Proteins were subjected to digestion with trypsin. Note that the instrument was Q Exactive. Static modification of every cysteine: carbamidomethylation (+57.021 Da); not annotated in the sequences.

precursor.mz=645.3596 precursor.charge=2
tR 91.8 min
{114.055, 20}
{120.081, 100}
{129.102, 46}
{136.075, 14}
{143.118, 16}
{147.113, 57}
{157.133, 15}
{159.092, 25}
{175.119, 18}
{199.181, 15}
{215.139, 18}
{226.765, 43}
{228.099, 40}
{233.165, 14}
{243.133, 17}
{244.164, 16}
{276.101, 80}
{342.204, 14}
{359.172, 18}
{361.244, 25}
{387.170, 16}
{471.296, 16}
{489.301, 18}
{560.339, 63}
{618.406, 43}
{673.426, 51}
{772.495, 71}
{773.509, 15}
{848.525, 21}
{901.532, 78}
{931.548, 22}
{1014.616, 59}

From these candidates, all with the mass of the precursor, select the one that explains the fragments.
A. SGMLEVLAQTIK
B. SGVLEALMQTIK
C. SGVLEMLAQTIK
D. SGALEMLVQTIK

Pick A, SGMLEVLAQTIK.

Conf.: confident
Interpreted peaks: 129.102 y1-H2O; 147.113 y1; 215.139 internal TI; 243.133 internal LE; 276.101 b3; 342.204 internal LEV; 361.244 y3; 471.296 y4-H2O; 489.301 y4; 560.339 y5; 673.426 y6; 772.495 y7; 901.532 y8; 1014.616 y9